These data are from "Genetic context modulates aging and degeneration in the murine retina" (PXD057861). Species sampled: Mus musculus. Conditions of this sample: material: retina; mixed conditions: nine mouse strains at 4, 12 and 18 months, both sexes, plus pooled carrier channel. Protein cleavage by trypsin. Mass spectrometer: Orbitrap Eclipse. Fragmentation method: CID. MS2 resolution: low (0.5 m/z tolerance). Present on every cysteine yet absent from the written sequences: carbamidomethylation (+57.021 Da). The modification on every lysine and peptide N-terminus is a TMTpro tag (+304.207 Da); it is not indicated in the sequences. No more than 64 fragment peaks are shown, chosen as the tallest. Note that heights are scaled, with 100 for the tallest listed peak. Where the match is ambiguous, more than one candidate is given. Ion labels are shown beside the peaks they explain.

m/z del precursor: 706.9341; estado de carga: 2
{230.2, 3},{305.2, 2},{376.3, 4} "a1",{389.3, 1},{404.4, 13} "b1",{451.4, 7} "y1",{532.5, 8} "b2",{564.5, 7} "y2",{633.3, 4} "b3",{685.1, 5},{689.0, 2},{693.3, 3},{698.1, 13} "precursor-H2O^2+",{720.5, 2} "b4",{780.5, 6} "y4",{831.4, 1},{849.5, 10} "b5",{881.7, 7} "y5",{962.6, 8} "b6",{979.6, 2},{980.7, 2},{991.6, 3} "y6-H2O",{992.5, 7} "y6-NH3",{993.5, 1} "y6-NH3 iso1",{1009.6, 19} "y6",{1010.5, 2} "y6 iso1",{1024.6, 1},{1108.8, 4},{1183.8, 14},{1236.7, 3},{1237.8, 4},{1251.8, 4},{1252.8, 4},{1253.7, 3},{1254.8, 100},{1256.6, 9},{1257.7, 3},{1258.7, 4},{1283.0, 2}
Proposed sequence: VQTSELK
How sure: 0.99
Mods: only the fixed ones | Molecular formula: C50[13C]14H111N11[15N]4O19 | Precursor error: +0.3 ppm | Intensity explained: 41% | Source protein: Band 4.1-like protein 2 (Epb41l2, O70318) | Residues: 190-196